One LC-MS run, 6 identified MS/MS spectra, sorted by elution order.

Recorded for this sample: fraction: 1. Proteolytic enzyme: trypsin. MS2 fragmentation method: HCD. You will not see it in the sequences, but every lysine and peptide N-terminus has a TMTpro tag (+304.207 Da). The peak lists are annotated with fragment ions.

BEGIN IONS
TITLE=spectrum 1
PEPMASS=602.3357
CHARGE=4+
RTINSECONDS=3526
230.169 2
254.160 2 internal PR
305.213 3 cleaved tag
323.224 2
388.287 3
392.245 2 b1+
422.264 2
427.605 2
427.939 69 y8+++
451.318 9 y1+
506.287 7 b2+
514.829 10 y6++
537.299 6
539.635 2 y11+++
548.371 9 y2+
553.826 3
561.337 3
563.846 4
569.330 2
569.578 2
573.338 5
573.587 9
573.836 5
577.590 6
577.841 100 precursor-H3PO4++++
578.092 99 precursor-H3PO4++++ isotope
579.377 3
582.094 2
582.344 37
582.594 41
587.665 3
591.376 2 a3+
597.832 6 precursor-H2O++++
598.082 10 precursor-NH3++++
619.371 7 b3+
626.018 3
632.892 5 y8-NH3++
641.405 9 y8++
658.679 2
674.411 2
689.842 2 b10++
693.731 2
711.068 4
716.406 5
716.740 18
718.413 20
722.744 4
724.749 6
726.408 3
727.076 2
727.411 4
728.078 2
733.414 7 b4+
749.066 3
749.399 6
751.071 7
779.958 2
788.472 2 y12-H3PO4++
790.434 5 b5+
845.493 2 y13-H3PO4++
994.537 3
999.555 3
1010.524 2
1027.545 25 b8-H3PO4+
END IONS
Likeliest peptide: SNINGPGT(ph)PRPLNRPK (95%)

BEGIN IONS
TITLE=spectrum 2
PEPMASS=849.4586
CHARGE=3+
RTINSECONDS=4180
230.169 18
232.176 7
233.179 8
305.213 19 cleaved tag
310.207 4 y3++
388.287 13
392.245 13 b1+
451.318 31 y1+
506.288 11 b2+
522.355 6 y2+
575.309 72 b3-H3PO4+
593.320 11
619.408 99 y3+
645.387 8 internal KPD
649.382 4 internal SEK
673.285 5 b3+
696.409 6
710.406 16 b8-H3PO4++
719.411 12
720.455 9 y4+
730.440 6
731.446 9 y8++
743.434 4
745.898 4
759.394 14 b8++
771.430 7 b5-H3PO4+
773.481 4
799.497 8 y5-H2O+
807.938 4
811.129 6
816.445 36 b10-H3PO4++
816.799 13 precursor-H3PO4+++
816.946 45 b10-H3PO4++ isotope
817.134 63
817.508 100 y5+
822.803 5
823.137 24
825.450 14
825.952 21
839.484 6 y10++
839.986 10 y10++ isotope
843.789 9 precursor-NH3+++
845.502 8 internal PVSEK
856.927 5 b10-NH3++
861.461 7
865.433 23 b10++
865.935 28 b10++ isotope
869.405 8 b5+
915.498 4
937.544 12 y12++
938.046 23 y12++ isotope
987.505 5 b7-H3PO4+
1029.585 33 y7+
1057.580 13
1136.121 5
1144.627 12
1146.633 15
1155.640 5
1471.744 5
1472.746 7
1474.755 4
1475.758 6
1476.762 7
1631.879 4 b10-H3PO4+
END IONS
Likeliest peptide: SNS(ph)PVSEKPDPTPAK (99%)

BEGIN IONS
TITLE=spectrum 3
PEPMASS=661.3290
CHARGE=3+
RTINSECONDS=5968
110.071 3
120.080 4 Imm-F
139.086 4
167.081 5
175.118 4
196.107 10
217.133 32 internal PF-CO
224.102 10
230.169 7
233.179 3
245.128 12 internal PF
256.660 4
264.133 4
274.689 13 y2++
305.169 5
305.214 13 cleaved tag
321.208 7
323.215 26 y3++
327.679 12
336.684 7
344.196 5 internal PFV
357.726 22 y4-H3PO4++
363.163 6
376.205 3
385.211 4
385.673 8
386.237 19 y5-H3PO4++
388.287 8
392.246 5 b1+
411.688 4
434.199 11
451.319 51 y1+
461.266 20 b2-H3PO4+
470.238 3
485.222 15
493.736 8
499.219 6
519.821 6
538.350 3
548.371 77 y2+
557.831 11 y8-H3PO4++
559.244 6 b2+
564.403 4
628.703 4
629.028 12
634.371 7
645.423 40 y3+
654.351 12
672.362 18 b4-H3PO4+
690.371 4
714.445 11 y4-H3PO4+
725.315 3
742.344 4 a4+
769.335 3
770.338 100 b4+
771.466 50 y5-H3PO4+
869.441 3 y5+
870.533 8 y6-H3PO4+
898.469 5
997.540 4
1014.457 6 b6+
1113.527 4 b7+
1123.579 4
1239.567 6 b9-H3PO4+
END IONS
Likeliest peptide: SS(ph)PNPFVGS(ph)PPK (98%)

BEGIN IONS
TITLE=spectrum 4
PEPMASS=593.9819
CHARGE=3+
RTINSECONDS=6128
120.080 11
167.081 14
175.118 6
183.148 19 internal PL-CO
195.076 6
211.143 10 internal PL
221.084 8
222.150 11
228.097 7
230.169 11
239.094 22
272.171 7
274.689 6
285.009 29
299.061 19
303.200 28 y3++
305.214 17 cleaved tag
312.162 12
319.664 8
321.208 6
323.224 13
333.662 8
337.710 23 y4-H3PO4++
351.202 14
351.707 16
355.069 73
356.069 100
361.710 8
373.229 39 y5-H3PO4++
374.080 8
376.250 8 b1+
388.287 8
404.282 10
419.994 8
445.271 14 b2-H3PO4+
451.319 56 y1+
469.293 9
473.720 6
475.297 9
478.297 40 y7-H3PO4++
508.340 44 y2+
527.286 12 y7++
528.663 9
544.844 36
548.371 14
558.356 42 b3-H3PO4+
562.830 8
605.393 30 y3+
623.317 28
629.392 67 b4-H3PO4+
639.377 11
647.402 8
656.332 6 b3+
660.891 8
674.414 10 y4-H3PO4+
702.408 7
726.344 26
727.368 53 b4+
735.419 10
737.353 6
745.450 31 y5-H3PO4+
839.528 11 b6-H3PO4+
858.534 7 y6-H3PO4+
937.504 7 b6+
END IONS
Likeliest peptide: AS(ph)LAPLAS(ph)PGK (99%)

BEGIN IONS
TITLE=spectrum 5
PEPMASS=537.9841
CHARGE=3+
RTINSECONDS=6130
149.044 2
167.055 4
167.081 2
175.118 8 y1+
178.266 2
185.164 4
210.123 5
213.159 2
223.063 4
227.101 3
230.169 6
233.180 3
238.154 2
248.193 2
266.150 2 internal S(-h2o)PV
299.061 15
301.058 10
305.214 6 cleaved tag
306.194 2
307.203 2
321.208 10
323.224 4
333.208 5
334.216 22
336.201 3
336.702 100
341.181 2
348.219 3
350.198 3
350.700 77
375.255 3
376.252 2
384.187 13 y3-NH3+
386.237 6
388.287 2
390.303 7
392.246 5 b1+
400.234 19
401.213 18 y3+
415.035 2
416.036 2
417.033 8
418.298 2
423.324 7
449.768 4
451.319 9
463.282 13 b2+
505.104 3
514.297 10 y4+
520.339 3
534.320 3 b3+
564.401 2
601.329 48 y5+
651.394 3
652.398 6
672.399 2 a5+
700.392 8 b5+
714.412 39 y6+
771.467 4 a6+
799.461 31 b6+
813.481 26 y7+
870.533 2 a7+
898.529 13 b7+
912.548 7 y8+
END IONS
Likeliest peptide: SAAS(-h2o)PVVISIPER (85%)

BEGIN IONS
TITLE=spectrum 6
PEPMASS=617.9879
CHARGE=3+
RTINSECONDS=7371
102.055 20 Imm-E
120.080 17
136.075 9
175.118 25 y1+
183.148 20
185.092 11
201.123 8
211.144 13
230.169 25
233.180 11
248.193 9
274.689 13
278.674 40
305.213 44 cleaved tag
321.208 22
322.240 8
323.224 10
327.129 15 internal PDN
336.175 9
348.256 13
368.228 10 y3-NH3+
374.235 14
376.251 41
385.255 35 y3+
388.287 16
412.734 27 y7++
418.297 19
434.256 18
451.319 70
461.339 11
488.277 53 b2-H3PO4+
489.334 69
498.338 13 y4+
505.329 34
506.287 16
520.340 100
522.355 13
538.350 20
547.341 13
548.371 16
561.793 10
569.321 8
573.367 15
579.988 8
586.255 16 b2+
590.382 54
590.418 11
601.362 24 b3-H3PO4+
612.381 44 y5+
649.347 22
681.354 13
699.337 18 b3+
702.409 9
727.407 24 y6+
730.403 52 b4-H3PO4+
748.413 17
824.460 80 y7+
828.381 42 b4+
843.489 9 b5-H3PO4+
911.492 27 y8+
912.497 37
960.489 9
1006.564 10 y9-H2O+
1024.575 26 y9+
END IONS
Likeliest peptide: S(ph)NLELSPDNLPLR (99%)